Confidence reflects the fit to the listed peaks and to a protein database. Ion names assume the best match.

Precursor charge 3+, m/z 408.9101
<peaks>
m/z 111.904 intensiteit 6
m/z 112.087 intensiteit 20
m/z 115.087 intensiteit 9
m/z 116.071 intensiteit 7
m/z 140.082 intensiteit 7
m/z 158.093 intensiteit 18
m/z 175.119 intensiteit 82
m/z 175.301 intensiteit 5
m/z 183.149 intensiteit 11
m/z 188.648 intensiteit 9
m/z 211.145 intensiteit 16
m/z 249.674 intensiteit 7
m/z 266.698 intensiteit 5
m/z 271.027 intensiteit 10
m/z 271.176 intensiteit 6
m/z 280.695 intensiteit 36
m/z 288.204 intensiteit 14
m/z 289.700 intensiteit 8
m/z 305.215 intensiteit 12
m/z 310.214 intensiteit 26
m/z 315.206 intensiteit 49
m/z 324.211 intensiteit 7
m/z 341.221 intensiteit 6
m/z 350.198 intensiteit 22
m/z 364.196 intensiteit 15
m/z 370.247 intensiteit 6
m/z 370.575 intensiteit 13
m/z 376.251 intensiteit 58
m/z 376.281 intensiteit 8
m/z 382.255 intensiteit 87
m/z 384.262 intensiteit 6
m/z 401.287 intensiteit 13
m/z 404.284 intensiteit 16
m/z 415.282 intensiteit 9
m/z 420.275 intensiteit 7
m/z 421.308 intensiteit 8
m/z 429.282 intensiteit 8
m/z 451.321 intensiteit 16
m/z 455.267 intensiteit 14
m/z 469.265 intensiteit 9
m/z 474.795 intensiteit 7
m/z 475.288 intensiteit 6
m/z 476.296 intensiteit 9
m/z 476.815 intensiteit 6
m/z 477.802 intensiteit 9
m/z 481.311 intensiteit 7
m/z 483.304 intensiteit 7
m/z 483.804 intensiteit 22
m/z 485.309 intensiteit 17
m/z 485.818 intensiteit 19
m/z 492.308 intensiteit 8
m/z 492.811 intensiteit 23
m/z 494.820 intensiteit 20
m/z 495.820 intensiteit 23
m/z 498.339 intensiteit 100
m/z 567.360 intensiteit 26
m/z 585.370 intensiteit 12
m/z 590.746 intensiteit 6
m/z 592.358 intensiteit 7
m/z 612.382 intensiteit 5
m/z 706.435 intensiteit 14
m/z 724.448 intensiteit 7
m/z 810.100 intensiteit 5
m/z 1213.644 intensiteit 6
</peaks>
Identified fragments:
ion	m/z
y4	498.34
y1	175.12
p-H3PO4+++	376.25
b3-H3PO4++	315.21
b2++	280.70
y5-H3PO4	567.36
immonium R-NH3	112.09
y1-NH3	158.09
int. PL	211.15
b1	404.28
b3++	364.20
y2	288.20
y3	401.29
tag ion	305.22
int. PL-CO	183.15
b5++	469.27
y4++	249.67
y4-NH3	481.31
b5-H3PO4++	420.28
y2-NH3	271.18
b6-H3PO4++	476.82
y3-NH3	384.26
ID: [TMTpro]-VRS[Phospho]PLLR, confident
Monoisotopic mass: 1223.7076 Da
Precursor mass error: +0.7 ppm
Explained intensity: 50%
Bonds covered: 6 of 6
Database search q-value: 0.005
From protein: TBC1 domain family member 4 (TBC1D4, O60343)
Peptide ends: one end was not made by the enzyme
Order not shown by the fragments: none

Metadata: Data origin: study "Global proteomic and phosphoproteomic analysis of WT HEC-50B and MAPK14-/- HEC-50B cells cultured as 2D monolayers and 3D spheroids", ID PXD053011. In terms of species, the sample is from Homo sapiens. Recorded for this sample: strain: HEC-50B; material: cells; time: 12 days culture; extract: phosphopeptides (Fe-NTA enrichment); mixed conditions: wild type and MAPK14 knockout, 2D monolayer and 3D spheroid; fraction: 1. The digesting enzyme was trypsin. Instrument: Orbitrap Exploris 480 (fragmentation by HCD).